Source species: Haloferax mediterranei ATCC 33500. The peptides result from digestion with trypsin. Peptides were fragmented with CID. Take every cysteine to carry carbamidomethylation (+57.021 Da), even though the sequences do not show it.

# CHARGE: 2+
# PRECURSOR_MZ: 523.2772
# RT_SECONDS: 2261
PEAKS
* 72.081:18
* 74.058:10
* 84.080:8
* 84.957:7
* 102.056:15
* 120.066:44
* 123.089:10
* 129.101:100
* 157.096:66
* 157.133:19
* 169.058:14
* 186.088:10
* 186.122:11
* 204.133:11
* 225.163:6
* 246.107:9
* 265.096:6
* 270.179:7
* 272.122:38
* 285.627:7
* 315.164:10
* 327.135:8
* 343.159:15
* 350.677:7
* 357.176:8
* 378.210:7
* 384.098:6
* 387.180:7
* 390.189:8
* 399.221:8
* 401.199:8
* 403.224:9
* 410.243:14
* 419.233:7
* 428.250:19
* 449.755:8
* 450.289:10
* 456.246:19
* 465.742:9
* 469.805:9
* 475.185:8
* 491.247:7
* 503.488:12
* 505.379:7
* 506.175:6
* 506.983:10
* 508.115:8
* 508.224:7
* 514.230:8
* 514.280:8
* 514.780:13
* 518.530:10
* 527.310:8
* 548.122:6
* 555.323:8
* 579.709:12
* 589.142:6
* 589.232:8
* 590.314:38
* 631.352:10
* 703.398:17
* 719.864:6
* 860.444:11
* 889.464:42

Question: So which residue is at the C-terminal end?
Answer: Lysine (K).

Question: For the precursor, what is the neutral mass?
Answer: From (m/z − 1.00728) × 2 we get 1044.540 Da.

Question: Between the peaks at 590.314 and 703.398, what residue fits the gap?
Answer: The distance between the peaks is 113.084, which fits the residue mass of leucine or isoleucine (L/I), 113.084.

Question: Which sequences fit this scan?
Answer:
1) GVDALVTGEGK: highly likely

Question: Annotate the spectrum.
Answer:
V immonium	72.081
K-NH3 immonium	84.080
E immonium	102.056
a2	129.101
b2	157.096
y2-H2O	186.122
y2	204.133
b3	272.122
y3-H2O	315.164
b4	343.159
int(VDAL)	399.221
a5	428.250
b5	456.246
y5	491.247
prec-H2O++	514.280
b6	555.323
y6	590.314
y7	703.398
y9	889.464

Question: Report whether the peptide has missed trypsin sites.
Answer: Missed cleavages: none.

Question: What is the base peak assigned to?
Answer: m/z 129.101 represents a2, namely the first 2 residues (GV), charge 1+, minus CO.